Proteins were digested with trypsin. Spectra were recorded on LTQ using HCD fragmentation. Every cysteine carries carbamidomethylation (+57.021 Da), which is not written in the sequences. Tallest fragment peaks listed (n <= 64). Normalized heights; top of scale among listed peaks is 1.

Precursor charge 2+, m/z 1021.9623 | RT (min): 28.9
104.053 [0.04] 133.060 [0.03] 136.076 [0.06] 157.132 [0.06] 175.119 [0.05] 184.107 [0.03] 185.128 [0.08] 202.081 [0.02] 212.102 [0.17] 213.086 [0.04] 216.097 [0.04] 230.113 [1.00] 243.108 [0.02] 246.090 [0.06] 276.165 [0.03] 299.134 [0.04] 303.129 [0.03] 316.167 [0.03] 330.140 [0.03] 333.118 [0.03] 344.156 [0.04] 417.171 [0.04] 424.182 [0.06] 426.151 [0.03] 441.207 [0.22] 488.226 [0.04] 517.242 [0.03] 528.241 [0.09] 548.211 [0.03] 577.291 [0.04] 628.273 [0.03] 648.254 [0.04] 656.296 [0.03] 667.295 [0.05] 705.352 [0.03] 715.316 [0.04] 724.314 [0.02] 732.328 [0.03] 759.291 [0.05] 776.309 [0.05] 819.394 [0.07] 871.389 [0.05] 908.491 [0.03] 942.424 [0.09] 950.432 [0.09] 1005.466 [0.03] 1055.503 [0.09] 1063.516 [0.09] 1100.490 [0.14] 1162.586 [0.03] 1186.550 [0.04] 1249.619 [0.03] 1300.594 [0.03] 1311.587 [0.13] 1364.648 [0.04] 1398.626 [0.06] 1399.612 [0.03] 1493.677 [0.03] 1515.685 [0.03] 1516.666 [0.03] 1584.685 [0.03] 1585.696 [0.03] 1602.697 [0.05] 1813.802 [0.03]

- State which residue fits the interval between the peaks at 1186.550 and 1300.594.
  Subtraction gives 114.044, which matches the residue mass of asparagine (N) (114.043).

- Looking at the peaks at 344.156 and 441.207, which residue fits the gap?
  The observed gap, 97.051, agrees with the residue mass of proline (P), 97.053.

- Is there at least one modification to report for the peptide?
  No, none.

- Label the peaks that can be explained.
  y1 +N = 133.060 | y2 +P = 230.113 | y3 +N = 344.156 | y4 +P = 441.207 | y5 +S = 528.241 | y6 +Q = 656.296 | b5 = 667.295 | b6 +G = 724.314 | b7 +F = 871.389 | b8 +A = 942.424 | b9 +I = 1055.503 | b10 +M = 1186.550 | b11 +N = 1300.594 | b13 +SQ = 1515.685 | b14 +S = 1602.697 | b16 +PN = 1813.802 | y2-H2O = 212.102 | y2-NH3 = 213.086 | y4-NH3 = 424.182 | b14-H2O = 1584.685 | b14-NH3 = 1585.696 | int AI-CO = 157.132 | int AI = 185.128 | int NS = 202.081 | int SQ = 216.097 | int MN = 246.090 | int SPN = 299.134 | int SQS = 303.129 | int AIM = 316.167 | int NSQ = 330.140 | int NSQS = 417.171 | int QCH = 426.151 | imm M = 104.053

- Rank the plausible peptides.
  1. IQCHQGFAIMNSQSPNPN (confidence 99%)

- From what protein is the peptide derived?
  Endoglucanase 17 (At4g02290, O81416), residues 449 to 466; it is shared, with other genes numbering 3.

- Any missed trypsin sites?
  No site was missed.

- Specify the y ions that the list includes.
  y1, y2, y3, y4, y5 and y6.